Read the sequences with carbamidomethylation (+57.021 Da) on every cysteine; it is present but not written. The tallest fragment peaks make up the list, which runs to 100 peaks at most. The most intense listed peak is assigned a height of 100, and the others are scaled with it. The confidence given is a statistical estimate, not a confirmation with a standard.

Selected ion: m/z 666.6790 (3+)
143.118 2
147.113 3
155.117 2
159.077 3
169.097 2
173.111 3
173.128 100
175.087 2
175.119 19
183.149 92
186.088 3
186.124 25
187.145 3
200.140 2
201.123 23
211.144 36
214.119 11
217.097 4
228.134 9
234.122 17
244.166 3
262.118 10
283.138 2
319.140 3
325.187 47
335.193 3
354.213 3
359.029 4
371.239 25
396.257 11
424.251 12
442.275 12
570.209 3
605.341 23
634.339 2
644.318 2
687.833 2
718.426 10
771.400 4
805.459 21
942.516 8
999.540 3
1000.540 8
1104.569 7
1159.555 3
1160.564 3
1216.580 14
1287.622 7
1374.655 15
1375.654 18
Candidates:
#1 TVPLNVSAGCGHSIYAPVR (0.99)
Elemental formula: C87H140N26O26S | Calculated mass: 1997.0153 Da | Bond coverage: 13 of 18 | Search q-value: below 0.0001 | Order not fixed by the main ion series: T1-V2, P3-V6, P17-V18
Peak labels:
- 159.077: int SA
- 169.097: int AP
- 173.128: a2
- 175.119: y1
- 183.149: int PL-CO
- 186.124: y3²⁺
- 200.140: int LN-CO
- 201.123: b2
- 211.144: int PL
- 214.119: int NV
- 228.134: int LN
- 325.187: int PLN
- 354.213: y3-NH3
- 371.239: y3
- 442.275: y4
- 605.341: y5
- 644.318: y12²⁺
- 687.833: y13²⁺
- 718.426: y6
- 805.459: y7
- 942.516: y8
- 999.540: y9
- 1159.555: y10
- 1160.564: y10 13C
- 1216.580: y11
- 1287.622: y12
- 1374.655: y13
- 1375.654: y13 13C

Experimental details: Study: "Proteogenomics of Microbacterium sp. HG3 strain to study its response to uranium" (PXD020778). organism=Microbacterium sp. Proteins were separated by SDS-PAGE, gel bands were excised and digested with trypsin, and peptides were analysed by nanoLC-MS/MS with a 180-min gradient on a Q Exactive HF. Experimental condition: strain: HG3. Digestion enzyme: trypsin. Run on Q Exactive HF.